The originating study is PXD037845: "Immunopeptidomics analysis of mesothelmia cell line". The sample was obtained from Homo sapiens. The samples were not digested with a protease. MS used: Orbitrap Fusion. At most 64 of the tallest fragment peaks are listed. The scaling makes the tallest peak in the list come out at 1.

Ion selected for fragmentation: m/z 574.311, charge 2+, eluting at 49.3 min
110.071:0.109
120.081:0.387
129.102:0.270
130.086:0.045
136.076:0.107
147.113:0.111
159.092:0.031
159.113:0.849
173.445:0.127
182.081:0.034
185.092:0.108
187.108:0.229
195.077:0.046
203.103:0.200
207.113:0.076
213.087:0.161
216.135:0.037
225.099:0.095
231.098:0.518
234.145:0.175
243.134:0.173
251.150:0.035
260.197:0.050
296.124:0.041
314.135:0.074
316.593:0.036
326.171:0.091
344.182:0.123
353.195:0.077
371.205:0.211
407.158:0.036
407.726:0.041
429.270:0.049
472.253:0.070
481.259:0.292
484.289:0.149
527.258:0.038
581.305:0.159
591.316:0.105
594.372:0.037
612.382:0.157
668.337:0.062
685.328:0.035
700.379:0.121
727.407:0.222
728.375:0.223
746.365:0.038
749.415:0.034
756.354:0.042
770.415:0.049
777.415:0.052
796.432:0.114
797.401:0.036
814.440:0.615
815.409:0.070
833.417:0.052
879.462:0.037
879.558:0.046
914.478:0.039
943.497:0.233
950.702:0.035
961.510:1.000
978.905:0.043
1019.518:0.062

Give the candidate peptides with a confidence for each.
SVFSDKLHSK
Assignment confidence: 99%
Other candidates: n/a

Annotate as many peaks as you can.
110.07 -> Imm-H, 120.08 -> Imm-F, 129.10 -> y1-H2O, 130.09 -> y1-NH3, 147.11 -> y1, 159.11 -> a2, 187.11 -> b2, 216.14 -> y2-H2O, 225.10 -> internal-HS, 234.15 -> y2, 251.15 -> internal-LH, 353.20 -> y3-H2O, 371.21 -> y3, 407.73 -> y7²⁺, 472.25 -> y8-H2O²⁺, 481.26 -> y8²⁺, 484.29 -> y4, 594.37 -> y5-H2O, 612.38 -> y5, 727.41 -> y6, 749.42 -> a7, 777.42 -> b7, 796.43 -> y7-H2O, 814.44 -> y7, 914.48 -> b8, 943.50 -> y8-H2O, 961.51 -> y8